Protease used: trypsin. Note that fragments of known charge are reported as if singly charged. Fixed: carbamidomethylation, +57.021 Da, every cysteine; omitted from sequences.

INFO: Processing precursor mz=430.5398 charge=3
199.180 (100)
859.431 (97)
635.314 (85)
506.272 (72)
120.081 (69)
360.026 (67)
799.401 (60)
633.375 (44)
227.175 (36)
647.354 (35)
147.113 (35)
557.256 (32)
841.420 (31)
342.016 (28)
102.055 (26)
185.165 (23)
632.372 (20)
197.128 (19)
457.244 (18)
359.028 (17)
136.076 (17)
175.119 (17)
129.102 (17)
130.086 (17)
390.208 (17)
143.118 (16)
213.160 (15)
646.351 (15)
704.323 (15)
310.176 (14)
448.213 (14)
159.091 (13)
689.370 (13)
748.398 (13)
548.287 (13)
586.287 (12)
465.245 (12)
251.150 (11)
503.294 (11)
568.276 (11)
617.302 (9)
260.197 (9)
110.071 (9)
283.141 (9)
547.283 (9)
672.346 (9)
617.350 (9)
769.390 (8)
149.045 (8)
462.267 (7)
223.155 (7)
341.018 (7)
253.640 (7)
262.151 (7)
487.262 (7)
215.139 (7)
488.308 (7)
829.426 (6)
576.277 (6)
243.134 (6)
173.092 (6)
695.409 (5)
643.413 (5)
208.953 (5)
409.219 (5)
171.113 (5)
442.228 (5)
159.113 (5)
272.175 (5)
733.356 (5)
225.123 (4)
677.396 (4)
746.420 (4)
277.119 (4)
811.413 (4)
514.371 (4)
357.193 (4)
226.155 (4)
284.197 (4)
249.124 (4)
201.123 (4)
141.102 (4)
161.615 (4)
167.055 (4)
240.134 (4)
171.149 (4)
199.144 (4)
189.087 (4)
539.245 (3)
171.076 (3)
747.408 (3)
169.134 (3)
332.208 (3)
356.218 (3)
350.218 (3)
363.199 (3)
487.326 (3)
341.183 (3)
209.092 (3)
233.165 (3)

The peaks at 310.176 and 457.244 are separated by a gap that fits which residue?
The gap amounts to 147.068; the matching residue is phenylalanine (F) at residue mass 147.068.

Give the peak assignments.
y1 147.113; y2 310.176; y3 457.244; y4 586.287; y5 733.356; b2 226.155; b3 341.183; b4 442.228; b5 557.256; b6 704.323; y1-H2O 129.102; y1-NH3 130.086; y4-H2O 568.276; b5-H2O 539.245; imm E 102.055; imm F 120.081; imm Y 136.076

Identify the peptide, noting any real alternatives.
KPDTDFEFYK (confident)

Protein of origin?
26S proteasome regulatory subunit 6B homolog (LOC104228828, A0A1U7WYC7, Nicotiana sylvestris), residues 405 to 414; it is shared, with other genes numbering 7.

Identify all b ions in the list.
b2, b3, b4, b5 and b6.